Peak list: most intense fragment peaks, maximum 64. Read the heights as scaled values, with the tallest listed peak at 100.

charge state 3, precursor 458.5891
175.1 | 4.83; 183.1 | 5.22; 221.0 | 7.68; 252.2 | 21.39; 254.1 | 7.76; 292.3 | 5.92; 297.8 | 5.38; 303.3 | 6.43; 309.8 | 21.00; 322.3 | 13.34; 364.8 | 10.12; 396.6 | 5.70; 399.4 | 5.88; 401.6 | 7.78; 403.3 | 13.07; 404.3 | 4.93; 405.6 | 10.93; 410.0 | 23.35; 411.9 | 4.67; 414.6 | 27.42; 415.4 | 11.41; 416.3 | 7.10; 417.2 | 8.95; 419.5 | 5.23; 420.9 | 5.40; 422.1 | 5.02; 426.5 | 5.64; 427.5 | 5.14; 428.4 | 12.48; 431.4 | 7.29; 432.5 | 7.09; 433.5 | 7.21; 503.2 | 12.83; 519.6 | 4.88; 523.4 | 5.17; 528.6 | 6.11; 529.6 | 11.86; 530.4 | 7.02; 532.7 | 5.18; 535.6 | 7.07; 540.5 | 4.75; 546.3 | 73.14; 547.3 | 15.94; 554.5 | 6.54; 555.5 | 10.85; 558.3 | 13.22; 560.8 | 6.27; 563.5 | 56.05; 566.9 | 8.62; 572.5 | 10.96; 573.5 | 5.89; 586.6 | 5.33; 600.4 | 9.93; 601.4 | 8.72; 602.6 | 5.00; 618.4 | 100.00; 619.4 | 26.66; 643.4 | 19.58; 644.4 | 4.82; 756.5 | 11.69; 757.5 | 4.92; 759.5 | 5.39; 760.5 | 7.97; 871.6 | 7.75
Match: RPYEPIN(deam)SIKR [0.99]
PTMs: deamidation on N7 | Elemental formula: C61H100N18O18 | Precursor error: -0.6 ppm | Protein: General transcription factor 3C polypeptide 2 (GTF3C2, Q8WUA4) | Location: 645-655 | Precursor neutral mass: 1372.745 Da | Order not fixed by the main ion series: R1-P2, S8-I9
Peak annotations: 618.4 (y5); 546.3 (b4); 414.6 (y7++); 619.4 (y5 M+1); 252.2 (y4++); 309.8 (y5++); 643.4 (b5); 547.3 (b4 M+1); 322.3 (b5++); 756.5 (b6); 417.2 (b3); 254.1 (b2); 871.6 (b7); 303.3 (y2); 560.8 (y9++); 757.5 (b6 M+1); 175.1 (y1); 644.4 (b5 M+1)

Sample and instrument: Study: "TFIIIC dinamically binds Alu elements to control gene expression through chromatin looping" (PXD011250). The biological material was derived from Homo sapiens. Sample details: extract: chromatin immunoprecipitation, on-bead tryptic digest. Digestion enzyme: trypsin. Fragment spectra were generated by CID and measured on LTQ Orbitrap Velos. Fragment m/z values are accurate only to about 0.5.